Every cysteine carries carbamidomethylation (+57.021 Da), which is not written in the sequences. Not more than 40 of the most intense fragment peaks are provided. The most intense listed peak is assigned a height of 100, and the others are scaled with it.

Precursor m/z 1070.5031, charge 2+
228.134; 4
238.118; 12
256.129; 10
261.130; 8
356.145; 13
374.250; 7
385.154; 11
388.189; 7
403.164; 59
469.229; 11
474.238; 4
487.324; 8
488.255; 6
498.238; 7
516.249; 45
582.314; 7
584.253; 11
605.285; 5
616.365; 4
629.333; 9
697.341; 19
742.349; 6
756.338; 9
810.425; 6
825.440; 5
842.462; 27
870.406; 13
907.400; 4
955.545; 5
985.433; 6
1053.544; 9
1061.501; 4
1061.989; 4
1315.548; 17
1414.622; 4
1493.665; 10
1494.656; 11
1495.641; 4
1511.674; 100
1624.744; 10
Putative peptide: (ac)-NVM(ox)LLPVGSADDGAHSQNEK - 0.85 or something unlisted - 0.15
Modified residues: acetylation on the N-terminus and oxidation on M3 | Theoretical neutral mass: 2138.9902 Da | Bond coverage: 10 of 19 | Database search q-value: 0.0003 | Precursor neutral mass: 2138.992 Da
Explained peaks:
228.134; 4 "a2"
238.118; 12 "b2-H2O"
256.129; 10 "b2"
261.130; 8 "?"
356.145; 13 "?"
374.250; 7 "?"
385.154; 11 "b3-H2O"
388.189; 7 "?"
403.164; 59 "b3"
469.229; 11 "?"
474.238; 4 "?"
487.324; 8 "?"
488.255; 6 "a4"
498.238; 7 "b4-H2O"
516.249; 45 "b4"
582.314; 7 "?"
584.253; 11 "?"
605.285; 5 "y5"
616.365; 4 "?"
629.333; 9 "b5"
697.341; 19 "?"
742.349; 6 "y6"
756.338; 9 "y15^2+"
810.425; 6 "?"
825.440; 5 "?"
842.462; 27 "?"
870.406; 13 "y8"
907.400; 4 "?"
955.545; 5 "?"
985.433; 6 "y9"
1053.544; 9 "?"
1061.501; 4 "precursor-H2O^2+"
1061.989; 4 "precursor-NH3^2+"
1315.548; 17 "y13"
1414.622; 4 "y14"
1493.665; 10 "y15-H2O"
1494.656; 11 "y15-NH3"
1495.641; 4 "?"
1511.674; 100 "y15"
1624.744; 10 "y16"

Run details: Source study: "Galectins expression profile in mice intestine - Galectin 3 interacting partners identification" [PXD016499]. Origin (species): Mus musculus. Recorded for this sample: strain: C57BL/6; material: jejunum enterocytes. Cleavage enzyme: trypsin. Fragmentation used: HCD.